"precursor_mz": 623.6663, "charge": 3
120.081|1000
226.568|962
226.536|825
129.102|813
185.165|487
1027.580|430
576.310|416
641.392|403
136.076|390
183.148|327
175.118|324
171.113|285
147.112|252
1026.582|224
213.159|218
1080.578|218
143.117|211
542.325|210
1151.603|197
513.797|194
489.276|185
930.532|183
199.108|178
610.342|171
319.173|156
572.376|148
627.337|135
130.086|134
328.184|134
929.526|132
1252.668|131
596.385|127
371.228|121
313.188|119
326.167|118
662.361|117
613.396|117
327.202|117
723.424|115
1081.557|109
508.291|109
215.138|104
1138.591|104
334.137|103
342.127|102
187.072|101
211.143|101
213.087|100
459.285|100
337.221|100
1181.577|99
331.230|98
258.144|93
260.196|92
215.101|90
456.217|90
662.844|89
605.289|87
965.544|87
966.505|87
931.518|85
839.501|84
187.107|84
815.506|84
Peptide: IVDAFATADEILHQAVR
Confidence in the match: 0.99
Modifications: none
Formula: C83H133N23O26
Precursor error: -1.1 ppm
Explained intensity: 28%
Protein match: Cell division protein FtsZ (ftsZ, H9UAH5)
Position in protein: 188-204
Protein's organism: Fervidobacterium pennivorans
Residues the ladder does not order: I1-V2, A4-F5, E10-I11, H13-V16
Ions assigned:
immonium F: 120.081
y(1): 175.118
a(2): 185.165
b(2): 213.159
b(3): 328.184
DAF internal: 334.137
y(10)^2: 576.310
y(5): 610.342
y(12)^2: 662.361
y(6): 723.424
y(8): 965.544
y(9): 1080.578
y(10): 1151.603
y(11): 1252.668

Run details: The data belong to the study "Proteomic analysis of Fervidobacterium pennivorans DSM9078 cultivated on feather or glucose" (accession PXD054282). The sample was sourced from Fervidobacterium pennivorans DSM 9078. Experimental condition: strain: DSM 9078; genome: CP003260. Proteolytic enzyme: trypsin. Spectra from Orbitrap Exploris 480.